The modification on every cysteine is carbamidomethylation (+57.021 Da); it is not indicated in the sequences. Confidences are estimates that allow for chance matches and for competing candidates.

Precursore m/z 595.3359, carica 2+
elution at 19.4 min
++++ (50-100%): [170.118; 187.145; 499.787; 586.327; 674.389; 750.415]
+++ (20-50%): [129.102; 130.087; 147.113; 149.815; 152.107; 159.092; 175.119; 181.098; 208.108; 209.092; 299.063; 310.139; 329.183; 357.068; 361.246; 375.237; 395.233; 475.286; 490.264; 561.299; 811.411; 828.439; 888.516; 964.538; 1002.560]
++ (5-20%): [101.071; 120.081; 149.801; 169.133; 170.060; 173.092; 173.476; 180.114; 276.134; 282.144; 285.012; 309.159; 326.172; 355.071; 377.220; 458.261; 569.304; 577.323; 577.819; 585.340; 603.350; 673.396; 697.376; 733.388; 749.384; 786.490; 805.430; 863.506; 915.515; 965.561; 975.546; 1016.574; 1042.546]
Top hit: QPTIFQNK(+86.04)K (confidence 0.90)
Modifications: hydroxyisobutyrylation on K8
Monoisotopic mass: 1188.6503 Da
Backbone bonds with an ion: 7 of 8
Source protein: Small ribosomal subunit protein uS17 (Rps11, P62281)
Location: 13-21
Species: Mus musculus
Measured neutral mass: 1188.657 Da
Stretches of unproven order: Q1-P2
Ion assignments: 750.415: y5 | 586.327: precursor-H2O(2+) | 361.246: y2 | 208.108: b2-H2O | 147.113: y1 | 129.102: y1-H2O | 475.286: y3 | 209.092: b2-NH3 | 310.139: b3-NH3 | 130.087: y1-NH3 | 964.538: y7 | 811.411: b7-H2O | 490.264: internal TIFQ | 458.261: y3-NH3 | 863.506: y6 | 603.350: y4 | 101.071: a1 | 120.081: imm. F | 569.304: b5-H2O | 309.159: b3-H2O | 697.376: b6-H2O | 585.340: y4-H2O | 733.388: y5-NH3

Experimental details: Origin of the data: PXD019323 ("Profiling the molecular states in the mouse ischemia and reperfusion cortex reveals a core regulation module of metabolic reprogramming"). Origin (species): Mus musculus. The proteins had been digested by trypsin. Run on Q Exactive Plus, fragmented with HCD.